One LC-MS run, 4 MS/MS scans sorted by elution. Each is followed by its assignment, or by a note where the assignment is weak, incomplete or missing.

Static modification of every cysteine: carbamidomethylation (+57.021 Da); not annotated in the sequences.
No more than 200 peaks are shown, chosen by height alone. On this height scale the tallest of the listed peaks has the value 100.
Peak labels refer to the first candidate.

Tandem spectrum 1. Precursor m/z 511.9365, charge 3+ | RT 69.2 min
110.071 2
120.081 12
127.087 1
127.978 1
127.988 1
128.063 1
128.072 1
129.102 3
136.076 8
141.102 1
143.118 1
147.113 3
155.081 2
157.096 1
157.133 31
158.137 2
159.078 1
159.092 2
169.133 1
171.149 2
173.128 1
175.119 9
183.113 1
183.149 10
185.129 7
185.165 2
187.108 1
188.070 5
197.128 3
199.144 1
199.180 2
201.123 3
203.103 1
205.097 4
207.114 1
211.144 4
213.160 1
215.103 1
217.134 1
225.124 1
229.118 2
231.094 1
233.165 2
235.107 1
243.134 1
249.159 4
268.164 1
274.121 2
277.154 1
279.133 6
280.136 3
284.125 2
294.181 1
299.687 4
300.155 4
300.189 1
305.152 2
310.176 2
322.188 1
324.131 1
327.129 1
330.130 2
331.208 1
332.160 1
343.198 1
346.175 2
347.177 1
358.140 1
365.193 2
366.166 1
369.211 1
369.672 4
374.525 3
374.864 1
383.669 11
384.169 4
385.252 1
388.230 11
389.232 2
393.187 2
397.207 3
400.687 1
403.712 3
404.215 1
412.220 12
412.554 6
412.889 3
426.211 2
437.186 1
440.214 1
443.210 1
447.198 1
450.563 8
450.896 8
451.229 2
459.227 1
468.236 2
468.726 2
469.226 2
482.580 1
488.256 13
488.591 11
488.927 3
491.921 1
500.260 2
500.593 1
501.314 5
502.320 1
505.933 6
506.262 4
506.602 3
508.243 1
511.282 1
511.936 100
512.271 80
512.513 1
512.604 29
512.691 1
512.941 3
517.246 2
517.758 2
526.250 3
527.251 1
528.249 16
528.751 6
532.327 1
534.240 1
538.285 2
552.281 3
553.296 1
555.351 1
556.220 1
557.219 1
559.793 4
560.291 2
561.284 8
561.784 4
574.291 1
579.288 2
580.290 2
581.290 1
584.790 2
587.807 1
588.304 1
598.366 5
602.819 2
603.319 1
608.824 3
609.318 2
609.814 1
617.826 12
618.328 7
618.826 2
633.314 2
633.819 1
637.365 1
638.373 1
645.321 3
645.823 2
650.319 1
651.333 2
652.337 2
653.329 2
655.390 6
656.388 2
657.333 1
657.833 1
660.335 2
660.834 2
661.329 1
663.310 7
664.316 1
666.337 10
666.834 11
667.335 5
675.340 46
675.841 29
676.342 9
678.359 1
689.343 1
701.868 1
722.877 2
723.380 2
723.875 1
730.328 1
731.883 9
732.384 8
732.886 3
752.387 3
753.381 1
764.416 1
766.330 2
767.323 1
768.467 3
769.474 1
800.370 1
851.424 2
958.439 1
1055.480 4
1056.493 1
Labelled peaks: y1 at 175.12, y3 at 331.21, y4 at 388.23, y5 at 501.31, y6 at 598.37, y6++ at 299.69, y7 at 655.39, y8 at 768.47, y9++ at 468.24, y11++ at 561.28, y12++ at 617.83, y12+++ at 412.22, y13++ at 675.34, y13+++ at 450.56, y14++ at 731.88, y14+++ at 488.26, b2 at 185.13, b3 at 300.16, b7 at 766.33, y9-H2O++ at 459.23, y11-H2O++ at 552.28, y12-H2O++ at 608.82, y12-NH3++ at 609.32, y13-H2O++ at 666.34, y14-H2O++ at 722.88, a2 at 157.13, precursor-H2O+++ at 505.93, precursor+++ at 511.94, int(GP-CO) at 127.09, int(GV-CO) at 129.10, int(GP) at 155.08, int(GV) at 157.10, int(LS-CO) at 173.13, int(LS-H2O) at 183.11, int(PL-CO) at 183.15, int(SV) at 187.11, int(LS) at 201.12, int(PL) at 211.14, int(LD) at 229.12, int(IGP) at 268.16, int(LSV) at 300.19, a2 isotope at 158.14, y4 isotope at 389.23, y12+++ isotope at 412.55, y12+++ 2nd isotope at 412.89, y13+++ isotope at 450.90, y13+++ 2nd isotope at 451.23, y14+++ isotope at 488.59, y14+++ 2nd isotope at 488.93, y5 isotope at 502.32, precursor-H2O+++ isotope at 506.26, precursor-H2O+++ 2nd isotope at 506.60, precursor+++ isotope at 512.27, precursor+++ 2nd isotope at 512.60, precursor+++ 3rd isotope at 512.94, y11++ isotope at 561.78, y12-NH3++ isotope at 609.81, y12++ isotope at 618.33, y12++ 2nd isotope at 618.83, y7 isotope at 656.39, y13-H2O++ isotope at 666.83, y13-H2O++ 2nd isotope at 667.34, y13++ isotope at 675.84, y13++ 2nd isotope at 676.34, y14-H2O++ isotope at 723.38, y14-H2O++ 2nd isotope at 723.88, y14++ isotope at 732.38, y14++ 2nd isotope at 732.89, y8 isotope at 769.47
Putative peptide: ALDLSVEIGPLGGVR and a calcium ion in place of two protons (+37.947 Da), position not fixed by the fragments
Certainty: 90%
Protein match: Peroxiredoxin-5 (PSYICH_LOCUS14510, A0A9P0D5G5)

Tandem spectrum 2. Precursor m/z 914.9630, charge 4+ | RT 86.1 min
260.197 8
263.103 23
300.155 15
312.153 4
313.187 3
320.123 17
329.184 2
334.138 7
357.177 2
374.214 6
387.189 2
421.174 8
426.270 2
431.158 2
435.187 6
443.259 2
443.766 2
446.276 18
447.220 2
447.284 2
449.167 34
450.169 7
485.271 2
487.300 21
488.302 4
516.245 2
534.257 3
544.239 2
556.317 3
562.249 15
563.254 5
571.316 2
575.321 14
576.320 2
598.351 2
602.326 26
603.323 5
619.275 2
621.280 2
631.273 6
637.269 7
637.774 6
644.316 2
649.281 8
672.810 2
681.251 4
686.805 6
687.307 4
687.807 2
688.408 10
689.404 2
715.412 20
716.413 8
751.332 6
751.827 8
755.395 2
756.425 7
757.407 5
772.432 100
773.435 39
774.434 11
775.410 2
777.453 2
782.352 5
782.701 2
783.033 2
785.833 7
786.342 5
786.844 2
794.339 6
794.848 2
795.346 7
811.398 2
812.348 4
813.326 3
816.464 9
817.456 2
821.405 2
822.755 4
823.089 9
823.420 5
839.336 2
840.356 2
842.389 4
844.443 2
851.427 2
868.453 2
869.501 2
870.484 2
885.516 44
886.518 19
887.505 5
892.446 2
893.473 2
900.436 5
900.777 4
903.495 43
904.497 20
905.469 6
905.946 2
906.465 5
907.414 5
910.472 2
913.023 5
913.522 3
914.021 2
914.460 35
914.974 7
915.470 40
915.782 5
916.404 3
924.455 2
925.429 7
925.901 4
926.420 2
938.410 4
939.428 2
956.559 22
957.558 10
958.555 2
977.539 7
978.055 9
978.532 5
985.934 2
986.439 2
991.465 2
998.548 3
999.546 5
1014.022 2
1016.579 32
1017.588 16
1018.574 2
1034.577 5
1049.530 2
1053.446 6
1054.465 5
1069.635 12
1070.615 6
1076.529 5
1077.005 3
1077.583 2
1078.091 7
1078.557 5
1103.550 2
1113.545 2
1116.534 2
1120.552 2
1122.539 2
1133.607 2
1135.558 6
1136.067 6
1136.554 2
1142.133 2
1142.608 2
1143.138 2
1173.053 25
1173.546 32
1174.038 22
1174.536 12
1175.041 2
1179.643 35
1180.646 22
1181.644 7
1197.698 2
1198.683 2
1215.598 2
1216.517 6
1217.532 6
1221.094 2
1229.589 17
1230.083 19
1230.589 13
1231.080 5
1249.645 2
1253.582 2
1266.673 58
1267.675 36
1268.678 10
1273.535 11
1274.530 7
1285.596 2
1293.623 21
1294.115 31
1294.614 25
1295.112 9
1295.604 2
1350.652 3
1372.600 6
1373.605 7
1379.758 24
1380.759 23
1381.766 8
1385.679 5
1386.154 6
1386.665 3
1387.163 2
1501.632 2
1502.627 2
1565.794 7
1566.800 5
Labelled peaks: y3 at 374.21, y4 at 487.30, y5 at 602.33, y6 at 715.41, y7 at 772.43, y8 at 885.52, y8++ at 443.26, y9 at 956.56, y10 at 1069.64, y11 at 1197.70, y14++ at 777.45, y17++ at 913.02, y18++ at 977.54, y21++ at 1142.13, b4 at 435.19, b9 at 1053.45, b10 at 1216.52, b11 at 1273.54, b11++ at 637.27, b12 at 1372.60, b12++ at 686.81, b13 at 1501.63, b13++ at 751.33, b21++ at 1173.05, b21+++ at 782.35, b22++ at 1229.59, b23++ at 1293.62, b24+++ at 900.44, b25++ at 1385.68, y7-NH3 at 755.40, y21-NH3++ at 1133.61, b14-H2O++ at 785.83, b15-H2O++ at 842.39, b18-H2O++ at 985.93, int(LEG) at 300.16, int(QLA) at 313.19, int(DIQ) at 357.18, int(SLEG) at 387.19, int(IQLA) at 426.27, int(KDIQ) at 485.27, int(PKDDY) at 619.28, y4 isotope at 488.30, b11++ isotope at 637.77, b12++ isotope at 687.31, b12++ 2nd isotope at 687.81, y6 isotope at 716.41, b13++ isotope at 751.83, y7 isotope at 773.44, y7 2nd isotope at 774.43, b14-H2O++ isotope at 786.34, b14-H2O++ 2nd isotope at 786.84, y8 isotope at 886.52, b24+++ isotope at 900.78, y17++ isotope at 913.52, y17++ 2nd isotope at 914.02, y9 isotope at 957.56, y9 2nd isotope at 958.56, b18-H2O++ isotope at 986.44, b21++ isotope at 1173.55, b21++ 2nd isotope at 1174.04, b21++ 3rd isotope at 1174.54, b22++ isotope at 1230.08, b22++ 2nd isotope at 1230.59, b11 isotope at 1274.53, b23++ isotope at 1294.12, b23++ 2nd isotope at 1294.61, b23++ 3rd isotope at 1295.11, b12 isotope at 1373.61, b13 isotope at 1502.63
Putative peptide: FSEAPKDDYYGVESLEGTLKDIQLALGLDLQAR as its M+2 isotope
Certainty: 50%
Not ruled out: FSEAPKDDYYGVESLEGTLKDIQ[Deamidated]LALGLDLQAR as its M+1 isotope 35%
The extra dalton could be deamidation or an isotope peak.
Protein match: Apolipophorin (PSYICH_LOCUS3168, A0A9P0CET2)

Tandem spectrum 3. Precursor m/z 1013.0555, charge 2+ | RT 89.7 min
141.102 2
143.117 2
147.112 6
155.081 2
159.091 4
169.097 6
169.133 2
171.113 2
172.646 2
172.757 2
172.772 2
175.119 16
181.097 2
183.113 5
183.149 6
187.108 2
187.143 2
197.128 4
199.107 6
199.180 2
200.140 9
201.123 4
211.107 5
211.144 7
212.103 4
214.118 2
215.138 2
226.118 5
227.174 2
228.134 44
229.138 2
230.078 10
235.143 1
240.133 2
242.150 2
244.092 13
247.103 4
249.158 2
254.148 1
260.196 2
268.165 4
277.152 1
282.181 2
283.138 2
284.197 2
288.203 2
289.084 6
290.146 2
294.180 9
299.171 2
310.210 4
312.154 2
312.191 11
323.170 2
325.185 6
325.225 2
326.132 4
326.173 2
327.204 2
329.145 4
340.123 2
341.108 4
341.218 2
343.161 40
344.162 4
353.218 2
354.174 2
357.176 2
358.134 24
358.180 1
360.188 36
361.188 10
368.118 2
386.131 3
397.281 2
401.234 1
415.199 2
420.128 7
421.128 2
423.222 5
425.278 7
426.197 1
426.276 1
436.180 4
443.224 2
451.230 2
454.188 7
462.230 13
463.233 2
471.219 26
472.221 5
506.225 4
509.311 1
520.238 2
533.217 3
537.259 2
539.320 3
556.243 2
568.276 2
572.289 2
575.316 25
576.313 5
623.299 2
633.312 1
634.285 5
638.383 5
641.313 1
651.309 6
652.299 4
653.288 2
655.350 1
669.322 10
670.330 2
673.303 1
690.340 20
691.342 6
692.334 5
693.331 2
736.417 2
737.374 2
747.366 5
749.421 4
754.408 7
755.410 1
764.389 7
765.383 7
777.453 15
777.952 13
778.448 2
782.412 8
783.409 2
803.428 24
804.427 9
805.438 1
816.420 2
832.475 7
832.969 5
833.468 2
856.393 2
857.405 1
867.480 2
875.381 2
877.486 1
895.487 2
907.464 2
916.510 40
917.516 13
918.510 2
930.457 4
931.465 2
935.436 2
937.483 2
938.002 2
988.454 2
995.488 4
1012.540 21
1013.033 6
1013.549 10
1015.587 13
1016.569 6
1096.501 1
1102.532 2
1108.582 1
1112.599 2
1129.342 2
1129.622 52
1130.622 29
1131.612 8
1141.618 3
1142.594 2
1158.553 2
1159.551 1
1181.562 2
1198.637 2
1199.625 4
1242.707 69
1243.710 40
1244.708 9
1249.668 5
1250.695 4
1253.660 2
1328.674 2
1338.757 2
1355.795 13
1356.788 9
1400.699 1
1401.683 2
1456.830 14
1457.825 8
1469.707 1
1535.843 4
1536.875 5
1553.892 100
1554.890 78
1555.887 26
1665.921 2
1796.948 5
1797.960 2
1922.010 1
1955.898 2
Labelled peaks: y1 at 175.12, y2 at 290.15, y4 at 462.23, y5 at 575.32, y6 at 690.34, y7 at 803.43, y8 at 916.51, y9 at 1015.59, y10 at 1129.62, y11 at 1242.71, y12 at 1355.80, y13 at 1456.83, y14 at 1553.89, y14++ at 777.45, b2 at 228.13, b3 at 343.16, b4 at 471.22, b5 at 568.28, b6 at 669.32, b7 at 782.41, b8 at 895.49, y10-NH3 at 1112.60, y12-NH3 at 1338.76, y14-NH3 at 1536.88, y15-H2O++ at 832.48, b2-NH3 at 211.11, b3-NH3 at 326.13, b4-NH3 at 454.19, b6-H2O at 651.31, b6-NH3 at 652.30, b7-H2O at 764.39, b7-NH3 at 765.38, b8-H2O at 877.49, a2 at 200.14, a4 at 443.22, a7 at 754.41, int(PT-CO) at 171.11, int(PT-H2O) at 181.10, int(TI-CO) at 187.14, int(TI-H2O) at 197.13, int(PT) at 199.11, int(II-CO) at 199.18, int(NV) at 214.12, int(TI) at 215.14, int(QP) at 226.12, int(II) at 227.17, int(ND) at 230.08, int(DQ) at 244.09, int(PTI-H2O) at 294.18, int(PTI) at 312.19, int(INV) at 327.20, int(IIN) at 341.22, int(NDQ) at 358.13, int(PTII) at 425.28, int(PTIIN) at 539.32, int(PTIINV) at 638.38, b2 isotope at 229.14, b3 isotope at 344.16, y4 isotope at 463.23, b4 isotope at 472.22, b6 isotope at 670.33, y6 isotope at 691.34, a7 isotope at 755.41, y14++ isotope at 777.95, y14++ 2nd isotope at 778.45, b7 isotope at 783.41, y7 isotope at 804.43, y15-H2O++ isotope at 832.97, y15-H2O++ 2nd isotope at 833.47, y8 isotope at 917.52, y10 isotope at 1130.62, y11 isotope at 1243.71, y11 2nd isotope at 1244.71, y12 isotope at 1356.79, y13 isotope at 1457.83, y14 isotope at 1554.89, y14 2nd isotope at 1555.89
Putative peptide: INDQPTIINVIIDLTADR as its M+1 isotope
Certainty: 99%
Explained intensity: 72%
Cleavages seen: 15 of 17
Protein match: 2-hydroxyacyl-CoA lyase (PSYICH_LOCUS10580, A0A9P0D4C9)
Residues whose order the peaks leave open: I1-N2, T15-A16

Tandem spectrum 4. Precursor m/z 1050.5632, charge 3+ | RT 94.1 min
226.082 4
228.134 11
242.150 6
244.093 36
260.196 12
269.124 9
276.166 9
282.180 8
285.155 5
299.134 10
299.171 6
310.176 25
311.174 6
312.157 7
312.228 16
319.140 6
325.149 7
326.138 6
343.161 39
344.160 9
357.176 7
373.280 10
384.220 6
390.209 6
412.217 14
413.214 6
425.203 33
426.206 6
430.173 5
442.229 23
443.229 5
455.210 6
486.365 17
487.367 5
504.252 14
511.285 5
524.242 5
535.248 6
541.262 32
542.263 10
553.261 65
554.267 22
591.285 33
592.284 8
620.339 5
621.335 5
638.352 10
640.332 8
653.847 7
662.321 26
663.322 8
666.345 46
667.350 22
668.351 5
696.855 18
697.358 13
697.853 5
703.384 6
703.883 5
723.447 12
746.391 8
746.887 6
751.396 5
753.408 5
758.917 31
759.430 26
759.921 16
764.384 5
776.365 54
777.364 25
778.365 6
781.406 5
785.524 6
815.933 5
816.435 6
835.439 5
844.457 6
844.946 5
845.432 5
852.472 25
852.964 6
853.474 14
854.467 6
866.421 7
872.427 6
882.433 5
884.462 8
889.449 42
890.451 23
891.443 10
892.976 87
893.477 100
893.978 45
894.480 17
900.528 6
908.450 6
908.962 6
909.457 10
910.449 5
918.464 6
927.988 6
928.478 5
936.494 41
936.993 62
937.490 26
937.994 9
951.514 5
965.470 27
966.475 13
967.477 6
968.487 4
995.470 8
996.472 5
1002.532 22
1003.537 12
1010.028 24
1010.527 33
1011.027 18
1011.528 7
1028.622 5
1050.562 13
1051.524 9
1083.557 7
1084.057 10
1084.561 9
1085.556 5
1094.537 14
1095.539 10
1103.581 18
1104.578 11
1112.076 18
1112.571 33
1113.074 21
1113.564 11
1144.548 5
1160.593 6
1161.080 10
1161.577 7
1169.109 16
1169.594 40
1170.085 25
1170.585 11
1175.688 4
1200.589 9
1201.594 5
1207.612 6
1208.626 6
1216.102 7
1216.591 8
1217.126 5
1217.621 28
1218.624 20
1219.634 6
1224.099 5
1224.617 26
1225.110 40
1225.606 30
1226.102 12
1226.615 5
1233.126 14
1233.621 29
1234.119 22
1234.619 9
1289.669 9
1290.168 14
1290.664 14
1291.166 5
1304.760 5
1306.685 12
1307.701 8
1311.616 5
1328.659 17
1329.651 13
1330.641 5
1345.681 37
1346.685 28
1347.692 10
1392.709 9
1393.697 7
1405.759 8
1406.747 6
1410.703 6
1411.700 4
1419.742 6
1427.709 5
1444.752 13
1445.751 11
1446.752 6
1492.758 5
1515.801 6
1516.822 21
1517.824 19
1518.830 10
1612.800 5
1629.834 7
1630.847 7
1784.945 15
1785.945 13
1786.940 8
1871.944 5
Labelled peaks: y2 at 276.17, y3 at 390.21, y4 at 504.25, y5 at 591.29, y6 at 662.32, y7 at 776.37, y8 at 889.45, y9 at 1002.53, y10 at 1103.58, y11 at 1217.62, y12 at 1345.68, y13 at 1444.75, y14 at 1515.80, y15 at 1629.83, b3 at 312.23, b7 at 723.45, b12 at 1306.69, b13 at 1405.76, y8-NH3 at 872.43, y11-NH3 at 1200.59, y12-NH3 at 1328.66, y15-NH3 at 1612.80, b12-NH3 at 1289.67, int(NAV) at 285.16, int(PSN) at 299.13, int(LNA) at 299.17, int(NIE) at 357.18, int(PSNI) at 412.22, int(NAVQ) at 413.21, int(PSNIE) at 541.26, int(PSNIE) isotope at 542.26, y5 isotope at 592.28, y6 isotope at 663.32, y7 isotope at 777.36, y7 2nd isotope at 778.37, y8 isotope at 890.45, y9 isotope at 1003.54, y10 isotope at 1104.58, y11-NH3 isotope at 1201.59, y11 isotope at 1218.62, y11 2nd isotope at 1219.63, b12-NH3 isotope at 1290.66, y12-NH3 isotope at 1329.65, y12 isotope at 1346.69, y12 2nd isotope at 1347.69, y13 isotope at 1445.75, y13 2nd isotope at 1446.75, y15 isotope at 1630.85
Putative peptide: VIVPSNIEPIDEVLNAVQNTLLNASNNTR as its M+2 isotope
Certainty: 99%
Explained intensity: 25%
Cleavages seen: 18 of 28
Protein match: Large proline-rich protein BAG6 (PSYICH_LOCUS6434, A0A9P0G8W4)
Residues whose order the peaks leave open: V1-V3, P4-I7, E8-E12, T28-R29

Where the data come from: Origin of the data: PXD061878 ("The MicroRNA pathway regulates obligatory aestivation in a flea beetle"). Sample species: Psylliodes chrysocephalus. The study asks whether the microRNA pathway regulates obligatory summer dormancy (aestivation) in the cabbage stem flea beetle. Female adults fed dsRNA against Dicer-1 and Drosha, or control dsRNA against GFP, were sampled before aestivation (5 days) and during aestivation (15 days), with controls also at 30 days. Whole-body proteomes were compared by label-free quantification. Sample details: material: whole body, adult females (pool of 4). The protease used was trypsin. Setup: Q Exactive, HCD.